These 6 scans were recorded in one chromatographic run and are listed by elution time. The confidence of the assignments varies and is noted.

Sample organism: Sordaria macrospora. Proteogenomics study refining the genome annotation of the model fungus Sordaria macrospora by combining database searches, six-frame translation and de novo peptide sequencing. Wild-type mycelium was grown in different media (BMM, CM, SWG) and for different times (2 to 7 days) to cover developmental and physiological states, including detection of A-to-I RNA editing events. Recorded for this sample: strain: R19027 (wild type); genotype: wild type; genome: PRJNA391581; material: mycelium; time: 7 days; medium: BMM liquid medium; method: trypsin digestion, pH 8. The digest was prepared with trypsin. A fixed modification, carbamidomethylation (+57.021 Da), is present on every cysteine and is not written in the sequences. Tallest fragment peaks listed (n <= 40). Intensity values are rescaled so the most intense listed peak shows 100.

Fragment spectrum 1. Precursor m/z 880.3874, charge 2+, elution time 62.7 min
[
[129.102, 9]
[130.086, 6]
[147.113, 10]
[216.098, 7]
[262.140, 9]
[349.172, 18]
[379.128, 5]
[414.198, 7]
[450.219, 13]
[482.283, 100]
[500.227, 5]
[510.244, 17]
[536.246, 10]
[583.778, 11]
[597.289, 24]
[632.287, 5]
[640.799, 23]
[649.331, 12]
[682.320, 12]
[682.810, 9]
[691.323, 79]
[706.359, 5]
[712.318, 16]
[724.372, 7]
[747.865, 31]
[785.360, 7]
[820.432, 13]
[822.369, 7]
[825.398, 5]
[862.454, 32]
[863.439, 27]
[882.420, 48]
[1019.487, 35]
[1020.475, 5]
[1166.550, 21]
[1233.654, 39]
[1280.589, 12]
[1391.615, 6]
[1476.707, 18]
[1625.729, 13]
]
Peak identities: nothing assigned
Call: unidentified

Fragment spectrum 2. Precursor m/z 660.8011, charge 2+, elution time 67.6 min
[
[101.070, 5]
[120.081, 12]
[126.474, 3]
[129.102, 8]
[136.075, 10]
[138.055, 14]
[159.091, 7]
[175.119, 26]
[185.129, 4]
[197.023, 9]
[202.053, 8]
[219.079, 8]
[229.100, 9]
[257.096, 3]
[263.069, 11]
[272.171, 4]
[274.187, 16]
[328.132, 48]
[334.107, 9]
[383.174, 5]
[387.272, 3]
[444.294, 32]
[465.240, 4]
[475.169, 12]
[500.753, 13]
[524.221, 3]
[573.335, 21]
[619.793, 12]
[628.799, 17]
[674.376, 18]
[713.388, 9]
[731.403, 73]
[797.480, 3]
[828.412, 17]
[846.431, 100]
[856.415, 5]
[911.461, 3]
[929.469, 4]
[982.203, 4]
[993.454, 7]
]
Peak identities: nothing assigned
Call: unknown

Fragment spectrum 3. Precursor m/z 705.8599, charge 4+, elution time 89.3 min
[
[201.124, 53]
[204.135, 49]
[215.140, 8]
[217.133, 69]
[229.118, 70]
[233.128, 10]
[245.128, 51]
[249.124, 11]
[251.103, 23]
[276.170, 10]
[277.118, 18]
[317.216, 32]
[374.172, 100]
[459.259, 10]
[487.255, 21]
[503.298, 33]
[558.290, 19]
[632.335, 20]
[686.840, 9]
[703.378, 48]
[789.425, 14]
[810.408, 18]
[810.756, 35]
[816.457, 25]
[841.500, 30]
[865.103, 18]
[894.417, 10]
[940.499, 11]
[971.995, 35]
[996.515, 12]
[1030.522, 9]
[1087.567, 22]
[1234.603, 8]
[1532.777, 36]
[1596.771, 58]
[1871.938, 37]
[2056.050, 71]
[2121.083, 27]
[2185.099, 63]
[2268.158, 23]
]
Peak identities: nothing assigned
Call: none found

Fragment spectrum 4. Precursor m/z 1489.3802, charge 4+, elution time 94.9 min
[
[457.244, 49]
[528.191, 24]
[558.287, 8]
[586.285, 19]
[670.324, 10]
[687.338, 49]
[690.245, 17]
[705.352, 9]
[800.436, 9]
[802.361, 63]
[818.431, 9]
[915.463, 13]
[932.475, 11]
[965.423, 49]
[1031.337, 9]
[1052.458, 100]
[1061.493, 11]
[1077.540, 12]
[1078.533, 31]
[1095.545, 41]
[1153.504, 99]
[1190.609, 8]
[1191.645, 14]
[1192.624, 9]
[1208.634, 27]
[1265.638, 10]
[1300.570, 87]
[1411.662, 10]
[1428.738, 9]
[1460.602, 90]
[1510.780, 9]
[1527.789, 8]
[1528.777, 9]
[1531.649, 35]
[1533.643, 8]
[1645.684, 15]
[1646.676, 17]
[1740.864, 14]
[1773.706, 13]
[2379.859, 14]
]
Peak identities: nothing assigned
Call: no confident match

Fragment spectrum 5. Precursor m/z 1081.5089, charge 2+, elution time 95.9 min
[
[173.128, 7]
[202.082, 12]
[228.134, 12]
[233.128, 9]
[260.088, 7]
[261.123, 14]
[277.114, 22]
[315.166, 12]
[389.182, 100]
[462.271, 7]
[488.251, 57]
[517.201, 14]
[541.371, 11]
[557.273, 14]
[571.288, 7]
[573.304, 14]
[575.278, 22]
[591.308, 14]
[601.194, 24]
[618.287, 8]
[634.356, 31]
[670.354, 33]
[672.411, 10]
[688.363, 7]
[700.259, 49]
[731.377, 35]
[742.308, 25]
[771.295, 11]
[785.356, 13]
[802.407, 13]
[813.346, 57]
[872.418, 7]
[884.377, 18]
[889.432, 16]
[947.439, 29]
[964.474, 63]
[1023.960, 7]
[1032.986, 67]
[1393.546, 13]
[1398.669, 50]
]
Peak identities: nothing assigned
Call: unidentified

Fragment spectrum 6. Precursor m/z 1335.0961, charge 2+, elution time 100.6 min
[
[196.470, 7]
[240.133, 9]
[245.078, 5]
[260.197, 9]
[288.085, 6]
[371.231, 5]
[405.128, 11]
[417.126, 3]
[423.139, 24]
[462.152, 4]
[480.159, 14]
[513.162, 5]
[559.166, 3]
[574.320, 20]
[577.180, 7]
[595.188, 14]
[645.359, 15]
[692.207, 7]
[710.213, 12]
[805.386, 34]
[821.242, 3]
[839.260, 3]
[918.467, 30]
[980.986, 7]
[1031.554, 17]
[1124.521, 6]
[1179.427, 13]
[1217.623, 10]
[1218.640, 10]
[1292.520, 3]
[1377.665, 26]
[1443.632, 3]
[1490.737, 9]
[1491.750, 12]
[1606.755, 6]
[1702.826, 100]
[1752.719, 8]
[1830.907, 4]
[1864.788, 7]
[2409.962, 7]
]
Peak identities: nothing assigned
Call: none found